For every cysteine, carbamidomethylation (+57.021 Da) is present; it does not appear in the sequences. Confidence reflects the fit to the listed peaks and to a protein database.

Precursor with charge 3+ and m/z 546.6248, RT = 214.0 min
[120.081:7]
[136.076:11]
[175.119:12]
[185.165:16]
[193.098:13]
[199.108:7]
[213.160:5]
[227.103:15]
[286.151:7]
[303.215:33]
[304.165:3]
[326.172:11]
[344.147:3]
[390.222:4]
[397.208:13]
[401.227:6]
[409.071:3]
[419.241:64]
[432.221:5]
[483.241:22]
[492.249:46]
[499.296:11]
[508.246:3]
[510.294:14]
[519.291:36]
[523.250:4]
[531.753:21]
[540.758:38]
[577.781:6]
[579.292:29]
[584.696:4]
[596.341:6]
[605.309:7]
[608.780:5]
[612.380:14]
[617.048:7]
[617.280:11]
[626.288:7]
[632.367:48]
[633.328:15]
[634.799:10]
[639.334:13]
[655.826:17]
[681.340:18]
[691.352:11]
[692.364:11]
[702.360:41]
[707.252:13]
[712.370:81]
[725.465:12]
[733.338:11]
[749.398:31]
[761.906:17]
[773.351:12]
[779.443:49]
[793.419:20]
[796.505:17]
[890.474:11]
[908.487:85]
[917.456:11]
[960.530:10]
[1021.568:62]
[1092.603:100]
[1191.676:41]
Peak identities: 175.119 -> y1; 303.215 -> y2; 519.291 -> y4; 632.367 -> y5; 779.443 -> y6; 390.222 -> y6++; 908.487 -> y7; 1021.568 -> y8; 1092.603 -> y9; 1191.676 -> y10; 596.341 -> y10++; 890.474 -> y7-H2O; 712.370 -> b7-H2O; 193.098 -> a2; 199.108 -> internal-PE-CO; 227.103 -> internal-PE; 326.172 -> internal-PEV; 397.208 -> internal-PEVA; 510.294 -> internal-PEVAL; 639.334 -> internal-PEVALE; 120.081 -> immonium F; 136.076 -> immonium Y
Peptide: GYPEVALEFLTDKR
Conf.: 0.99
Chemical formula: C75H116N18O23
Bonds covered: 9 of 13
Protein's organism: Toxoplasma gondii
Order not shown by the fragments: G1-E4, T11-D12

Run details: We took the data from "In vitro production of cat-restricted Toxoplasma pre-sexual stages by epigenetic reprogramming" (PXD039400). The study's record names Homo sapiens and Toxoplasma gondii RH. Digestion was done with trypsin. Which instrument? Q Exactive HF.